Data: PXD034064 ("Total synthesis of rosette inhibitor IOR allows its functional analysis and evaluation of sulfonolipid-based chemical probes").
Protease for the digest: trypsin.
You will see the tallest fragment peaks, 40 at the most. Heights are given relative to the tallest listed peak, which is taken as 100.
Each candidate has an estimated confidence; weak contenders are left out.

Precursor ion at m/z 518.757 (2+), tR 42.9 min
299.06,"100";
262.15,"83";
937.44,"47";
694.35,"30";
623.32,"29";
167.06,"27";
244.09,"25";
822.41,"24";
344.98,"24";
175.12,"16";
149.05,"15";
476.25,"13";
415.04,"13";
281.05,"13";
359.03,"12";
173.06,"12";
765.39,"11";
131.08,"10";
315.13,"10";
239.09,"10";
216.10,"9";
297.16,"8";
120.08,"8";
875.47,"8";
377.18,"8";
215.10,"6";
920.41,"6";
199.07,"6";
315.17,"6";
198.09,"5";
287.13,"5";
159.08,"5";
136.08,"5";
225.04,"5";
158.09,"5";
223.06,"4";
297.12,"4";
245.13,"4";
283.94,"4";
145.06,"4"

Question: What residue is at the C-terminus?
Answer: Arginine, written R.

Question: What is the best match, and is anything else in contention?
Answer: VN[Deamidated]GAAFVDSR 0.99

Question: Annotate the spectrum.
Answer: F immonium at 120.08, internal N[Deamidated]G-CO at 145.06, y1-NH3 at 158.09, internal N[Deamidated]G at 173.06, y1 at 175.12, b2 at 215.10, internal N[Deamidated]GA at 244.09, y2-NH3 at 245.13, y2 at 262.15, internal N[Deamidated]GAA at 315.13, y3 at 377.18, y4 at 476.25, y5 at 623.32, y6 at 694.35, y7 at 765.39, y8 at 822.41, y9-NH3 at 920.41, y9 at 937.44

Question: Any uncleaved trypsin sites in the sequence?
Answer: There are none.